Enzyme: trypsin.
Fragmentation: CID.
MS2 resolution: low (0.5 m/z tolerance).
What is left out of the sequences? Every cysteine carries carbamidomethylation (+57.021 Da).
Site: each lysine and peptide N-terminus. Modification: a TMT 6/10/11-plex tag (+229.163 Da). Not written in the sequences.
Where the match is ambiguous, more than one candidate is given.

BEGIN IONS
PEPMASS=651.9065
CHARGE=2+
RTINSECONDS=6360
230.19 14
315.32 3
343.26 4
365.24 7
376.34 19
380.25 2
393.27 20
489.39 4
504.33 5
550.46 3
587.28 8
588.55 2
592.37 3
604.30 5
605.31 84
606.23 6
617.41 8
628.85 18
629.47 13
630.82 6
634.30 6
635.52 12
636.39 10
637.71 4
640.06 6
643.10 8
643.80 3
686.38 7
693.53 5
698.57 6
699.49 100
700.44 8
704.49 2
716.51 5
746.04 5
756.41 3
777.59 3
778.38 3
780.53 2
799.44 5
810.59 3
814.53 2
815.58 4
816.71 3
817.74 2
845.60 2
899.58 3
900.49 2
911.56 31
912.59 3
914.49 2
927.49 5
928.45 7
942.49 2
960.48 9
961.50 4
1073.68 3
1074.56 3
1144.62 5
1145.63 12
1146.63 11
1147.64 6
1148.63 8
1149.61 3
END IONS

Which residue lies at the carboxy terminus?
It is lysine (K).

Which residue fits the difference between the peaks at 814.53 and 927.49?
The observed gap, 112.96, agrees with the residue mass of leucine or isoleucine (L/I), 113.08.

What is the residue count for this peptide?
Number of residues: 7.

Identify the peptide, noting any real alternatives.
IDELNLK
Confidence: firm

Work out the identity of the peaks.
y1 +K 376.34
y2 +L 489.39
y4 +LN 716.51
y5 +E 845.60
y6 +D 960.48
b1 +I 343.26
b3 +DE 587.28
b5 +LN 814.53
b6 +L 927.49
y4-17 699.49
y6-18 942.49
a1 315.32
a6 899.58
precursor-18^2+ 643.10
y6 isotope 961.50